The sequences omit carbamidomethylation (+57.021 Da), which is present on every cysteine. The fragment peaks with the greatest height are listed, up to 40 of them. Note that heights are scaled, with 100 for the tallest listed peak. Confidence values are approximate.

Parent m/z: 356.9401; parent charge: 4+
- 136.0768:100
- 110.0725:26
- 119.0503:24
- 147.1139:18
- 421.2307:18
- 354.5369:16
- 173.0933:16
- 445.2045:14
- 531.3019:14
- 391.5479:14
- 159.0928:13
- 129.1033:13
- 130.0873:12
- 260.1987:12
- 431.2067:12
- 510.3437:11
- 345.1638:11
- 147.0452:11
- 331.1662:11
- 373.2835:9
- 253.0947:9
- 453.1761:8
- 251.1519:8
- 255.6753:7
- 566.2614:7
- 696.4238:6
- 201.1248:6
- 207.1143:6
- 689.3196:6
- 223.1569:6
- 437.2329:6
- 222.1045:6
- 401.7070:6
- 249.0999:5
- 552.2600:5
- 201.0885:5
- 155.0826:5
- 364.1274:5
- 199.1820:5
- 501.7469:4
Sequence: YAEHDLWHIIK (0.99)
Modified residues: none; Chemical formula: C68H97N17O17; Precursor error: +4.5 ppm; Bonds covered: 7 of 10; Order taken from the database: A2-E3, H4-L6
Labelled peaks: 136.0768 immonium Y | 110.0725 immonium H | 147.1139 y1 | 421.2307 y10^3 | 354.5369 y8^3 | 173.0933 int AE-CO | 531.3019 y8^2 | 159.0928 immonium W | 129.1033 y1-H2O | 130.0873 y1-NH3 | 260.1987 y2 | 510.3437 y4 | 373.2835 y3 | 253.0947 int HD | 453.1761 int AEHD | 251.1519 int HI | 255.6753 y4^2 | 696.4238 y5 | 207.1143 a2 | 223.1569 int HI-CO | 437.2329 int LWH | 552.2600 int HDLW | 201.0885 int AE

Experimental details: Species sampled: Homo sapiens. Fragmentation used: HCD.